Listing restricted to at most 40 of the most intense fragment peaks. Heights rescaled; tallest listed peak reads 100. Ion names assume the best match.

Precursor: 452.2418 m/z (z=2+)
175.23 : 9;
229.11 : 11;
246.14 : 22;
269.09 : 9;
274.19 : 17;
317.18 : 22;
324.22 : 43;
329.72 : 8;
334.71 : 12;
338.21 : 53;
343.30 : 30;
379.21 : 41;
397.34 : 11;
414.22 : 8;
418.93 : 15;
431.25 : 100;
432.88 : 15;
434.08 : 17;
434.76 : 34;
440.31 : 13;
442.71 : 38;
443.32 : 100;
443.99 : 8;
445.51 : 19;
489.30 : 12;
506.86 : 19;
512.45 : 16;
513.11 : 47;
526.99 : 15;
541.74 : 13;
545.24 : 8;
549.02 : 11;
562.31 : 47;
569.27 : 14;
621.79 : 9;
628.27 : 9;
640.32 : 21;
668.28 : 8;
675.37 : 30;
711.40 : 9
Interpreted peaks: 175.23 -> y1 +R; 246.14 -> y2 +A; 317.18 -> y3 +A; 431.25 -> y4 +N; 562.31 -> y5 +M; 675.37 -> y6 +L; 338.21 -> y6++; 229.11 -> b2 +EV; 414.22 -> y4-NH3; 545.24 -> y5-NH3; 324.22 -> b3-H2O; 569.27 -> b5-H2O; 640.32 -> b6-H2O; 711.40 -> b7-H2O; 443.32 -> precursor-H2O++
Peptide: EVLMNAAR
Match confidence: almost certain, 99%
Lower-ranked matches: none close
Modifications: none | Theoretical neutral mass: 902.4644 Da | Mass error: +5.2 ppm | Bonds covered: 6 of 7 | From protein: Ribulose bisphosphate carboxylase large chain (cbbL, A0A1E7YS71) | Position in protein: 435-442 | Residues the ladder does not order: E1-V2

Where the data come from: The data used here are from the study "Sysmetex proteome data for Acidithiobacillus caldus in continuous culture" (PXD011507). Organism(s): Acidithiobacillus caldus. Experimental condition: strain: DSM 8584; genome: GCF_000175575.2; setting: axenic continuous culture, 38 °C; medium: Mackintosh basal salt medium with 5 mM potassium tetrathionate, pH 2.0. Digest: trypsin. Fragmentation: CID; instrument: LTQ Orbitrap Elite. Low-resolution MS/MS; allow 0.5 m/z on fragment masses.